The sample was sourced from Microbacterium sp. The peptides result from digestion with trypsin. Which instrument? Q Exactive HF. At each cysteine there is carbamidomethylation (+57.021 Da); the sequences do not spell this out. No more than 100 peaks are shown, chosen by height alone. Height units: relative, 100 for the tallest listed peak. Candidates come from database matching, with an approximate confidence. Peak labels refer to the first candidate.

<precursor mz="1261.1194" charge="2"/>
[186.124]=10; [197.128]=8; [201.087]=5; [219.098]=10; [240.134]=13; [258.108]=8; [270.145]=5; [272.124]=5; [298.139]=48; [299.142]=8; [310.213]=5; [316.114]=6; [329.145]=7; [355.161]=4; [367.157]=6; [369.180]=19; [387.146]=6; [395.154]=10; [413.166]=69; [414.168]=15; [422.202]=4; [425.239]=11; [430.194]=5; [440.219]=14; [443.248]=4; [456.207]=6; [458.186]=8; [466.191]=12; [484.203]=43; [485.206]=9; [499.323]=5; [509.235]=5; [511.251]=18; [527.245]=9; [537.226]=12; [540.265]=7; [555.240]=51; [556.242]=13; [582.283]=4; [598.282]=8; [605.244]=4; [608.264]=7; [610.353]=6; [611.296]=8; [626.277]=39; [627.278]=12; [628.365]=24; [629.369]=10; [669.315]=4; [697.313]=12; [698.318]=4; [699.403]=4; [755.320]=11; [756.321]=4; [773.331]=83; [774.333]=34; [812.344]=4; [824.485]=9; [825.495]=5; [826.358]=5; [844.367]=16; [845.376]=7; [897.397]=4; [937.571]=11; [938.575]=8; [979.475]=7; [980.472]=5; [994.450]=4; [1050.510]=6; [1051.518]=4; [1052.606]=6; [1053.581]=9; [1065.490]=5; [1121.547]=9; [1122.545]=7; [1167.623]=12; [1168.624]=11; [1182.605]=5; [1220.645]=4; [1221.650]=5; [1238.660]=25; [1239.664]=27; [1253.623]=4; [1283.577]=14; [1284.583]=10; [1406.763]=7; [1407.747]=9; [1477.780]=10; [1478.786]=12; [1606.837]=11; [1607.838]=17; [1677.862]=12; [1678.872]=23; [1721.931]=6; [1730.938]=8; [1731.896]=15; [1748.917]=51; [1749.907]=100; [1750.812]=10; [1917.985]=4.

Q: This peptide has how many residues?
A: The peptide has 26 residues.

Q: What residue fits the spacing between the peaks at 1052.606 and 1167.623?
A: The spacing of 115.017 matches aspartate (D), whose residue mass is 115.027.

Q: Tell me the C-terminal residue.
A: Glutamate, symbol E.

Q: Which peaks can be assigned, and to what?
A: 1749.907: b(18) 13C; 773.331: y(8); 413.166: internal-PAED; 555.240: internal-PAEDAA; 1748.917: b(18); 298.139: internal-PAE; 484.203: internal-PAEDA; 774.333: y(8) 13C; 1239.664: b(12) 13C; 1238.660: b(12); 628.365: b(6); 1678.872: b(17) 13C; 511.251: internal-PAAEAA; 1607.838: b(16) 13C; 844.367: y(9); 414.168: internal-PAED 13C; 1731.896: b(18)-NH3; 1283.577: y(14); 556.242: internal-PAEDAA 13C; 240.134: internal-APA; 1677.862: b(17); 1167.623: b(11); 1478.786: b(15) 13C; 755.320: y(8)-H2O; 1168.624: b(11) 13C; 1606.837: b(16); 937.571: b(9); 425.239: internal-PVLD; 1284.583: y(14) 13C; 186.124: b(2); 1477.780: b(15); 629.369: b(6) 13C; 219.098: y(2); 824.485: b(8); 485.206: internal-PAEDA 13C; 258.108: internal-DAA; 938.575: b(9) 13C; 299.142: internal-PAE 13C; 458.186: y(5)-H2O; 329.145: internal-DAAA; 540.265: internal-PVLDD; 845.376: y(9) 13C; 1406.763: b(14); 1052.606: b(10); 316.114: internal-AED; 610.353: b(6)-H2O; 825.495: b(8) 13C; 826.358: y(9)-H2O; 272.124: y(3)-H2O; 310.213: internal-PVL; 1221.650: b(12)-NH3; 499.323: b(5); 201.087: y(2)-H2O; 756.321: y(8)-H2O 13C; 1220.645: b(12)-H2O; 443.248: internal-LSLE; 605.244: y(6); 355.161: internal-DAPA; 897.397: y(10)-H2O

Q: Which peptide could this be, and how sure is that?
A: GKLSLEPVLDDAPAAEAAPAEDAAAE (prob. 99%)

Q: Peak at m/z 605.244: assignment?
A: The peak at m/z 605.244 is the ion y(6), which here means the last 6 residues (EDAAAE), charge 1+.

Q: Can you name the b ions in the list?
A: b2, b5, b6, b8, b9, b10, b11, b12, b14, b15, b16, b17 and b18.

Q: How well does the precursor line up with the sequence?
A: Error in ppm: +0.4 (calculated m/z 1261.1188).

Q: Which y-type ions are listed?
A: y2, y6, y8, y9 and y14.